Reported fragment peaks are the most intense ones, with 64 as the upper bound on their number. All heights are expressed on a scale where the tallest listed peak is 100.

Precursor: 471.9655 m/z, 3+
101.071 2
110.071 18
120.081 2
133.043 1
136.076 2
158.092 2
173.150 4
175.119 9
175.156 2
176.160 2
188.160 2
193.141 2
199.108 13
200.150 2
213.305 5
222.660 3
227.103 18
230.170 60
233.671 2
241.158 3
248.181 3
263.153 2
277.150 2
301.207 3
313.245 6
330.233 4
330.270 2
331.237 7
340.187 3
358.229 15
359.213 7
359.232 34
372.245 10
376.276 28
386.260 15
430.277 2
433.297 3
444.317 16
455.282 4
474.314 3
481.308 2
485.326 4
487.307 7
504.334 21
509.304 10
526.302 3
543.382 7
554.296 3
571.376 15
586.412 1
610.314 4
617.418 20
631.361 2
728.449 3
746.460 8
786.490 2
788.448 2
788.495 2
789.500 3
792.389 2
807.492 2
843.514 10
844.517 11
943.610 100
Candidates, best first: {"NK(tmt)VPELQK(tmt)": "confident"}
Formula: C58[13C]8H114N14[15N]2O17; Monoisotopic mass: 1412.8757 Da; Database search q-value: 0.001; From protein: Cytochrome c oxidase subunit 7A2-like, mitochondrial (COX7A2L, O14548); Location: 58-65; Organism: Homo sapiens; Measured neutral mass: 1412.875 Da; Stretches of unproven order: N1-V3
What each peak is: [(101.071, "imm Q"), (230.170, "whole tag"), (340.187, "int. PEL"), (376.276, "y1"), (444.317, "a2"), (455.282, "b2-NH3"), (487.307, "y2-NH3"), (504.334, "y2"), (543.382, "a3"), (571.376, "b3"), (617.418, "y3"), (728.449, "y4-H2O"), (746.460, "y4"), (843.514, "y5")]

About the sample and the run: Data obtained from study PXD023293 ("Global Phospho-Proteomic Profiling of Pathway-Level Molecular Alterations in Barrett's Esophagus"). Organism(s): Homo sapiens. The sample: material: esophageal biopsy; multiplexed: Barrett's esophagus, paired adjacent normal and non-Barrett's control biopsies. Digestion of the proteins employed trypsin. Instrument: Q Exactive HF-X. Fragment peaks have been charge-reduced to 1+ wherever their charge could be determined.